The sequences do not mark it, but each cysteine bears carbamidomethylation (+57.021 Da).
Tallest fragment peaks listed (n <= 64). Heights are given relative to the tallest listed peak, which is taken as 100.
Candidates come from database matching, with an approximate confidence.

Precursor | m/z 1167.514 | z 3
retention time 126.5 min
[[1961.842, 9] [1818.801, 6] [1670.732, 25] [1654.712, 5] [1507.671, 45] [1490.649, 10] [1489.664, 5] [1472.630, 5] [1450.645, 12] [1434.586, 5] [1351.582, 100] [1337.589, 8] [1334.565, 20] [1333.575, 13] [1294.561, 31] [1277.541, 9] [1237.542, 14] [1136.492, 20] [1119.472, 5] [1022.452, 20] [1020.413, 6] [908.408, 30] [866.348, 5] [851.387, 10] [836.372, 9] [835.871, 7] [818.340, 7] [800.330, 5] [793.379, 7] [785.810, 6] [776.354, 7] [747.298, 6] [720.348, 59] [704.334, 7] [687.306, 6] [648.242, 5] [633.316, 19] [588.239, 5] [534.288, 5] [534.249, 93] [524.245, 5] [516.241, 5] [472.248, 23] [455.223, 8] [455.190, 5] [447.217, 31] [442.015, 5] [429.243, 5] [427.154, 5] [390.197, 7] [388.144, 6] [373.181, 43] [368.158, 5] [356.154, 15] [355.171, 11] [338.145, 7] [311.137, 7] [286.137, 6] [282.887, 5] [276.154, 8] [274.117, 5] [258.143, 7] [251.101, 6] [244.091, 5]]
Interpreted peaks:
276.154,y2
390.197,y3
447.217,y4
534.249,y5
633.316,y6
720.348,y7
851.387,y8
908.408,y9
1022.452,y10
1136.492,y11
1237.542,y12
1294.561,y13
1351.582,y14
1450.645,y15
1507.671,y16
1670.732,y17
835.871,y17^2
1961.842,y20
373.181,b3
472.248,b4
793.379,b7
1337.589,b13
258.143,y2-18
516.241,y5-18
1119.472,y11-17
1277.541,y13-17
1333.575,y14-18
1334.565,y14-17
1489.664,y16-18
1490.649,y16-17
355.171,b3-18
356.154,b3-17
455.223,b4-17
704.334,b6-18
776.354,b7-17
244.091,int(NE)
251.101,int(SY)
286.137,int(DGL)
311.137,int(FY)
368.158,int(FYG)
388.144,int(SGNE)
455.190,int(GSFY)
836.372,y17^2 iso1
Leading candidate: NTR[Deamidated]VSYASDGLDGMAGSFYGVGGTNNGMSVSGNEK
Confidence: confident, 99%
Formula: C144H222N42O56S2 | Intensity explained: 88% | Bonds covered: 21 of 34 | Protein's organism: Sparus aurata | Observed mass: 3499.520 Da | Order not shown by the fragments: N1-R3, S5-A7, S8-G13, M14-A15, G16-F18, E34-K35

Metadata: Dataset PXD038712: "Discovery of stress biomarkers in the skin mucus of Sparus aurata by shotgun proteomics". Taxonomy: Sparus aurata. Experimental condition: material: skin mucus; treatment: hypoxia. The proteins underwent trypsin digestion. Instrument of acquisition: Q Exactive.